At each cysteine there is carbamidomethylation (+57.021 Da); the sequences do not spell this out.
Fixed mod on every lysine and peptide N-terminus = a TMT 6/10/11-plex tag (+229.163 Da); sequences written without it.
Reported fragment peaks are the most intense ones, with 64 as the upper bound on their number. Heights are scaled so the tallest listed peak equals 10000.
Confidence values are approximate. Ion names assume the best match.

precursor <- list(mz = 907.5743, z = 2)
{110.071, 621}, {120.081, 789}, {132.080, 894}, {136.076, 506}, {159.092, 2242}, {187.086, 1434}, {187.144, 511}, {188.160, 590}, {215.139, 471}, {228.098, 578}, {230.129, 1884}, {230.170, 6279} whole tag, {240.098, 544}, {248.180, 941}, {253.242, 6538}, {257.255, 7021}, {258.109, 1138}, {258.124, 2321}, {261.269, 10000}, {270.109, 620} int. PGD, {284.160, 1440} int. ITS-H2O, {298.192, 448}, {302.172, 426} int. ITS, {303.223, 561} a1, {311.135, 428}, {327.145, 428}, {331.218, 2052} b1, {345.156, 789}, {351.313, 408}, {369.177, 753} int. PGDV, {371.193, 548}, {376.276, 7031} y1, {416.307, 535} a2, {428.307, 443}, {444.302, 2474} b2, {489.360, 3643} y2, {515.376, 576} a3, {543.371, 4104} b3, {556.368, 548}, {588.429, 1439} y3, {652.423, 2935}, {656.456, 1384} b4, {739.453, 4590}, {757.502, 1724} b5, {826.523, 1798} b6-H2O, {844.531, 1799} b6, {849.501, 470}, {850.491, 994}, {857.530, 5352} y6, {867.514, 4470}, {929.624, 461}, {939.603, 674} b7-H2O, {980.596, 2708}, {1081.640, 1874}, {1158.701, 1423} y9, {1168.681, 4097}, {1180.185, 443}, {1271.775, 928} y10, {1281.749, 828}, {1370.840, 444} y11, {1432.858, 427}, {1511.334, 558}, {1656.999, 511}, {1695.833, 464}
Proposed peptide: TLVITSLPGDVIK - high
Modifications: only the fixed ones
Chemical formula: C78[13C]8H150N16[15N]2O23
Monoisotopic mass: 1813.1330 Da
Mass error: +0.6 ppm
Backbone bonds with an ion: 10 of 12
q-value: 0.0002
Taxon: Mytilus galloprovincialis
Order not fixed by the main ion series: P8-D10

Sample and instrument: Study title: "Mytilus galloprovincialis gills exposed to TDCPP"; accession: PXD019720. In terms of species, the sample is from Mytilus galloprovincialis. Proteolysis: trypsin. Mass spectrometer used: LTQ Orbitrap Elite.